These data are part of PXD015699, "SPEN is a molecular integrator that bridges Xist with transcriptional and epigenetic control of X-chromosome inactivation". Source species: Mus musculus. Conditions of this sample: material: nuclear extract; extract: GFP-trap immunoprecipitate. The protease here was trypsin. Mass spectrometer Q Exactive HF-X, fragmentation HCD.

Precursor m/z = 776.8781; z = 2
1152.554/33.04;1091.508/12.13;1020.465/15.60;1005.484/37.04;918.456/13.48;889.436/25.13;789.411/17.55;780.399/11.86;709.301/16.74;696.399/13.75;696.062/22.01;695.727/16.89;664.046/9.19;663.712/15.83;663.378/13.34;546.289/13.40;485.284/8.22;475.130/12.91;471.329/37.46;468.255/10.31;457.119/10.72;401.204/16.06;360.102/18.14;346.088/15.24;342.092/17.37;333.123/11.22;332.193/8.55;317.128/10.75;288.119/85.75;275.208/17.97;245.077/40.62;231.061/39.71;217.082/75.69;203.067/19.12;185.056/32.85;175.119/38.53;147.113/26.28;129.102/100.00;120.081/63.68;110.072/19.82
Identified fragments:
- 120.081: Imm-F
- 129.102: y1-H2O
- 147.113: y1
- 217.082: b2
- 288.119: b3
- 401.204: b4
- 789.411: y7
- 918.456: y8
- 1005.484: y9
- 1152.554: y10
Possible peptides:
- SEALFSESAQEQVK, 0.99
PTMs: none | Elemental formula: C66H105N17O26 | Precursor error: -0.0 ppm | Bond coverage: 7 of 13 | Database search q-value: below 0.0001 | Protein match: Probable helicase senataxin (Setx, A2AKX3) | Measured neutral mass: 1551.742 Da